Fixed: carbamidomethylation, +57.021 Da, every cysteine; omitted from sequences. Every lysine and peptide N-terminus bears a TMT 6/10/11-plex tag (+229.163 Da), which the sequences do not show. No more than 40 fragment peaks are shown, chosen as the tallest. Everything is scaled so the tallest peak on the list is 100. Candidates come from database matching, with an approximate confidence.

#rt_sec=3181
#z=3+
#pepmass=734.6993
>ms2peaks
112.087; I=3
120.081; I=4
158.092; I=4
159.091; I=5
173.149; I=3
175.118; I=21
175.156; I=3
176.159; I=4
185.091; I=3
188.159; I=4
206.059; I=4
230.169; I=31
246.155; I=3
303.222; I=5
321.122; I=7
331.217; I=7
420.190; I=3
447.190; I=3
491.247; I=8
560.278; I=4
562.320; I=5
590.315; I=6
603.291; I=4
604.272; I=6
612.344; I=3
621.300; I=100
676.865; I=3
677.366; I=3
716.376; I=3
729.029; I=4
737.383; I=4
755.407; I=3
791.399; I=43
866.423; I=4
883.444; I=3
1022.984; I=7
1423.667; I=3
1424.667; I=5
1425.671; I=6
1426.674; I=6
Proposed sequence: TCVFEKENDPSVM(+31.99)R [90%]
Calculated monoisotopic mass: 2201.0862 Da
Precursor error: -4.6 ppm
Bonds covered: 10 of 13
Protein's organism: Mus musculus
Assigned peaks: 621.300 y5 | 791.399 b9++ | 230.169 intact tag | 175.118 y1 | 491.247 b2 | 321.122 y2-NH3 | 331.217 b1 | 590.315 b3 | 604.272 y5-NH3 | 303.222 a1 | 562.320 a3 | 158.092 y1-NH3 | 866.423 b5 | 603.291 y5-H2O | 737.383 b4 | 729.029 precursor-NH3+++ | 120.081 F immonium | 612.344 b6++ | 716.376 internal KEND | 420.190 y3-NH3 | 883.444 b11++ | 185.091 internal PS | 677.366 b7++ iso1 | 676.865 b7++ | 447.190 internal PSVM(+31.99) | 112.087 R-NH3 immonium

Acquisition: This one is from Mus musculus. Proteolytic enzyme: trypsin. Precursors were fragmented using HCD; instrument: Q Exactive Plus.